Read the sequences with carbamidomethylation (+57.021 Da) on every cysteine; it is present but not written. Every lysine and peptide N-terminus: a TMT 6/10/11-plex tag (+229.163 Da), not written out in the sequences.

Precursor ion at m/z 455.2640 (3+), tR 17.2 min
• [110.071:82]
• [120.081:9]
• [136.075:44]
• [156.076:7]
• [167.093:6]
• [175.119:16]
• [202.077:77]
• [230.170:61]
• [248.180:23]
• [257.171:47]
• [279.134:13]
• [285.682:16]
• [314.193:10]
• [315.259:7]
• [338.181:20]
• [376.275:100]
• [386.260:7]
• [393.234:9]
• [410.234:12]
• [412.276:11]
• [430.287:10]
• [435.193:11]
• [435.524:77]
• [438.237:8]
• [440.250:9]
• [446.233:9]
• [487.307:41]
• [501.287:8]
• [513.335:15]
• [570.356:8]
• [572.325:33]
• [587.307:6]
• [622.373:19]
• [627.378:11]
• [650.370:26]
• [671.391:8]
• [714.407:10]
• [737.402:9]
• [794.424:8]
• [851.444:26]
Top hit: ISGYSGGHK [99%]
Formula: C55[13C]8H100N14[15N]2O17 | Calculated monoisotopic mass: 1362.7661 Da | Intensity explained: 60% | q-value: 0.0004 | Protein match: Peptide methionine sulfoxide reductase MsrA (msrA, A0AAD0YTU9) | Position in protein: 33-41 | Observed mass: 1362.770 Da | Specificity: one end was not made by the enzyme
Annotation:
• [110.071:82] imm(H)
• [120.081:9] ?
• [136.075:44] imm(Y)
• [156.076:7] ?
• [167.093:6] ?
• [175.119:16] ?
• [202.077:77] ?
• [230.170:61] whole tag
• [248.180:23] ?
• [257.171:47] y2^2
• [279.134:13] ?
• [285.682:16] y3^2
• [314.193:10] y4^2
• [315.259:7] a1
• [338.181:20] ?
• [376.275:100] y1
• [386.260:7] ?
• [393.234:9] ?
• [410.234:12] ?
• [412.276:11] b2-H2O
• [430.287:10] b2
• [435.193:11] ?
• [435.524:77] ?
• [438.237:8] ?
• [440.250:9] ?
• [446.233:9] ?
• [487.307:41] b3
• [501.287:8] ?
• [513.335:15] y2
• [570.356:8] y3
• [572.325:33] ?
• [587.307:6] ?
• [622.373:19] a4
• [627.378:11] y4
• [650.370:26] b4
• [671.391:8] ?
• [714.407:10] y5
• [737.402:9] b5
• [794.424:8] b6
• [851.444:26] b7

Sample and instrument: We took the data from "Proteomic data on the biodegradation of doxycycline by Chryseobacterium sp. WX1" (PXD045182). Taxon: Chryseobacterium sp. P567. Conditions of this sample: strain: WX1; material: cells; time: 24 h; medium: doxycycline degradation medium. The protease used was trypsin. Peptides were fragmented with HCD and the spectra were recorded on Orbitrap Exploris 480.